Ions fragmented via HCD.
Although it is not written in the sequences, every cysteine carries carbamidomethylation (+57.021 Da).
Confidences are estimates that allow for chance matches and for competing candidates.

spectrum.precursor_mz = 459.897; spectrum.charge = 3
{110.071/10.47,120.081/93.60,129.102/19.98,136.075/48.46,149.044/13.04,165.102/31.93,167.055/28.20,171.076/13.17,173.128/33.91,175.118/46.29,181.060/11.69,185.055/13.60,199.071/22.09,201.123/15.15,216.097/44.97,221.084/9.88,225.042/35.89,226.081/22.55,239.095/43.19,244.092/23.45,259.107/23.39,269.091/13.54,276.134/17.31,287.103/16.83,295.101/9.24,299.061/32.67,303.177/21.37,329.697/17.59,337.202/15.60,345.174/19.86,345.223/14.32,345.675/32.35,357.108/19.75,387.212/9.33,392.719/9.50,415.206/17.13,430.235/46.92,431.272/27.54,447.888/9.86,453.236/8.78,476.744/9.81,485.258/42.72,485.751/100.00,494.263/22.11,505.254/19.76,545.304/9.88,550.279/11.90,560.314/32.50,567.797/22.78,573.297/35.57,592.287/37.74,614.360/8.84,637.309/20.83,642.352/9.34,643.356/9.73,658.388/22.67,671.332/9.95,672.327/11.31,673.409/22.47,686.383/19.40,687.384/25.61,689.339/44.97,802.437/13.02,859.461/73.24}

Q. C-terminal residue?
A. Arginine [R].

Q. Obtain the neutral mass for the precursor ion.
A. 1376.669 Da, the result of (m/z minus 1.00728) times 3.

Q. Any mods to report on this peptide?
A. No, none to report.

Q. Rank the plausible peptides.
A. NEFQGELEKQR (near certain)

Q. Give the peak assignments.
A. 485.751 y(8)-NH3++, 120.081 imm. F, 859.461 y(7)+, 430.235 y(7)++, 175.118 y(1)+, 216.097 a(2)+, 485.258 y(8)-H2O++, 560.314 y(4)+, 431.272 y(3)+, 244.092 b(2)+, 567.797 y(9)++, 226.081 b(2)-H2O+, 494.263 y(8)++, 303.177 y(2)+, 276.134 int FQ, 337.202 y(5)++, 802.437 y(6)+, 392.719 y(6)-H2O++
Further peaks fit a co-eluting peptide: TVRDTLPSCAVR, charge 3, m/z 458.91; its peaks: 201.123 b(2)+, 345.223 y(3)+, 505.254 y(4)+, 573.297 b(5)+, 592.287 y(5)+, 686.383 b(6)+, 689.339 y(6)+